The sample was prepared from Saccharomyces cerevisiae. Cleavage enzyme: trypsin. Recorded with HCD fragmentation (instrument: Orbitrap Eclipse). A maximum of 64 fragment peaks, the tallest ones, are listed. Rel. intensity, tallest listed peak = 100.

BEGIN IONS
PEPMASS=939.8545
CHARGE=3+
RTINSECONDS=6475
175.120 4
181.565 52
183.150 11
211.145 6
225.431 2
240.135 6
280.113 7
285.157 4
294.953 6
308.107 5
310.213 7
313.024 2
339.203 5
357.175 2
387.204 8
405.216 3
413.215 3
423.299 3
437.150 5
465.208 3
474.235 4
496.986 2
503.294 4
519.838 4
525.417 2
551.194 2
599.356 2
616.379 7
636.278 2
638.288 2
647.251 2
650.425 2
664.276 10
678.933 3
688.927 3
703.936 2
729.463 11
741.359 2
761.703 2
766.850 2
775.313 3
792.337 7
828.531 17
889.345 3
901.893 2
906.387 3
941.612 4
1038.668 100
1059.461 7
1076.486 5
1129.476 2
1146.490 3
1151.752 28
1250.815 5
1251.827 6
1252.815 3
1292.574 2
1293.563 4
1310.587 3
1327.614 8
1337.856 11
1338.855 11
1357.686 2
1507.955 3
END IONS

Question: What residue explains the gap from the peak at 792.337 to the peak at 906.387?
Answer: The distance between the peaks is 114.050, which fits the residue mass of asparagine (N), 114.043.

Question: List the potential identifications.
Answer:
1) C[Carbamidomethyl]FENLQNK[Acetyl]SFK[Acetyl]SVLPIVLLNTLR (probable, 90%)

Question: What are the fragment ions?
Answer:
* 175.120 = y1
* 183.150 = LP-CO internal
* 211.145 = LP internal
* 280.113 = a2
* 285.157 = NK[Acetyl] internal
* 308.107 = b2
* 310.213 = VLP internal
* 357.175 = ENL internal
* 387.204 = K[Acetyl]SF-H2O internal
* 405.216 = K[Acetyl]SF internal
* 413.215 = QNK[Acetyl] internal
* 423.299 = VLPI internal
* 437.150 = b3
* 503.294 = y4
* 519.838 = y9++
* 551.194 = b4
* 599.356 = y5-NH3
* 616.379 = y5
* 636.278 = a5
* 647.251 = b5-NH3
* 650.425 = PIVLLN internal
* 664.276 = b5
* 729.463 = y6
* 775.313 = b6-NH3
* 792.337 = b6
* 828.531 = y7
* 889.345 = b7-NH3
* 906.387 = b7
* 941.612 = y8
* 1038.668 = y9
* 1059.461 = b8-NH3
* 1076.486 = b8
* 1146.490 = b9-NH3
* 1151.752 = y10
* 1250.815 = y11
* 1251.827 = y11 iso1
* 1292.574 = b10-H2O
* 1293.563 = b10-NH3
* 1310.587 = b10
* 1337.856 = y12
* 1338.855 = y12 iso1
* 1507.955 = y13

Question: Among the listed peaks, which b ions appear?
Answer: b2, b3, b4, b5, b6, b7, b8 and b10.

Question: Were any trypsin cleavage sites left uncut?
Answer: There are none.